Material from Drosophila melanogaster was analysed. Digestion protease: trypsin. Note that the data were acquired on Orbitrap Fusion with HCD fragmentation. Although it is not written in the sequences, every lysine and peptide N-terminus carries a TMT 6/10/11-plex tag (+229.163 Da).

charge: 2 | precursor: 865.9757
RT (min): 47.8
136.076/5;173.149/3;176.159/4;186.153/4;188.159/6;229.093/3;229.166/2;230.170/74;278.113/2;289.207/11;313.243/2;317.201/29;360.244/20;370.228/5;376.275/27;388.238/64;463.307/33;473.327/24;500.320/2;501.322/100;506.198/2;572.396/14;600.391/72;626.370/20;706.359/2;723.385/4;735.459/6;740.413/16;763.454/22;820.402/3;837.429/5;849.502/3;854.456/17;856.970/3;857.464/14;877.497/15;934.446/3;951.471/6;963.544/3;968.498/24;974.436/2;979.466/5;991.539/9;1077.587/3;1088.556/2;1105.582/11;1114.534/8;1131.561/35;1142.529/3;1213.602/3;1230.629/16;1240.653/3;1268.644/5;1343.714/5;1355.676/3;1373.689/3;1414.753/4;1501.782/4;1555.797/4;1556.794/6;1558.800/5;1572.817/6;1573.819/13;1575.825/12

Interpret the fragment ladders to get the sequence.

For precursor m/z 865.9757 and charge 2+: neutral mass 1729.937 Da.

y series, C-terminal end first, starting from the mass of water plus a proton (19.018):
y1 376.275: +357.257 = K(+229.16)
y2 463.307: +87.032 = S
y3 626.370: +163.063 = Y
y4 740.413: +114.043 = N
y5 854.456: +114.043 = N
y6 968.498: +114.042 = N
y7 1131.561: +163.063 = Y
y8 1230.629: +99.068 = V
y9 1343.714: +113.085 = L/I
y10 1414.753: +71.039 = A
Remainder from the last y ion to MH+: 316.19 = S with the terminal +229.16

Reading from the N-terminal end, the b series starts at a proton (1.007):
b1 317.201: +316.194 = S with the terminal +229.16
b2 388.238: +71.037 = A
b3 501.322: +113.084 = L/I
b4 600.391: +99.069 = V
b5 763.454: +163.063 = Y
b6 877.497: +114.043 = N
b7 991.539: +114.042 = N
b8 1105.582: +114.043 = N
b9 1268.644: +163.062 = Y
b10 1355.676: +87.032 = S
Step from the final b ion to the whole peptide (MH+ - H2O): 357.26 = K(+229.16)

For the matched peptide, SALVYNNNYSK, the calculated mass is 1729.940 Da. The mass differences alone cannot distinguish L from I.

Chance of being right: 99%
Fragment assignments:
imm Y: 136.076
internal NN: 229.093
intact tag: 230.170
internal YN: 278.113
a1: 289.207
b1: 317.201
a2: 360.244
b2-H2O: 370.228
y1: 376.275
b2: 388.238
y2: 463.307
a3: 473.327
b3: 501.322
internal YNNN: 506.198
a4: 572.396
b4: 600.391
y3: 626.370
y4-NH3: 723.385
a5: 735.459
y4: 740.413
b5: 763.454
y5-NH3: 837.429
a6: 849.502
y5: 854.456
parent-H2O^2+: 856.970
parent-NH3^2+: 857.464
b6: 877.497
y6-NH3: 951.471
a7: 963.544
y6: 968.498
b7: 991.539
a8: 1077.587
b8-NH3: 1088.556
b8: 1105.582
y7-NH3: 1114.534
y7: 1131.561
y8-NH3: 1213.602
y8: 1230.629
a9: 1240.653
b9: 1268.644
y9: 1343.714
b10: 1355.676
y10: 1414.753